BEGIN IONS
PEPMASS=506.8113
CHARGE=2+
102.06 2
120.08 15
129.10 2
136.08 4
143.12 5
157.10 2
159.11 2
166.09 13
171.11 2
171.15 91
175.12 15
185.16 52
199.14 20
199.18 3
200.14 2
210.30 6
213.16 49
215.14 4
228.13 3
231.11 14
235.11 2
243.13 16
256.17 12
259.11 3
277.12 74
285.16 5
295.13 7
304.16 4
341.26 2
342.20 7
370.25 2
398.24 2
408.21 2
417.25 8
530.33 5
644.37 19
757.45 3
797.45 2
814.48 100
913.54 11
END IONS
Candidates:
* VVGLNILER, probability 99%
Error: +0.4 ppm; Share of listed intensity explained: 56%; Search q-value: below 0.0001; Source protein: Stage 0 sporulation protein YaaT (yaaT, P37541); Position in protein: 235-243; Species: Bacillus subtilis
Identified fragments:
175.12 y1
304.16 y2
417.25 y3
530.33 y4
644.37 y5
814.48 y7
913.54 y8
199.14 b2
256.17 b3
797.45 y7-17
171.15 a2
129.10 internal-VG-28
143.12 internal-GL-28
157.10 internal-VG
171.11 internal-GL
200.14 internal-LN-28
215.14 internal-LE-28
228.13 internal-LN
243.13 internal-LE
285.16 internal-GLN
398.24 internal-GLNI
102.06 E immonium

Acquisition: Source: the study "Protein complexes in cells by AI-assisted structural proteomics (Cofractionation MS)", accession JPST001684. The origin of the sample is Bacillus subtilis subsp. subtilis str. 168. The digest was prepared with trypsin. Tandem mass spectra were obtained on Q Exactive.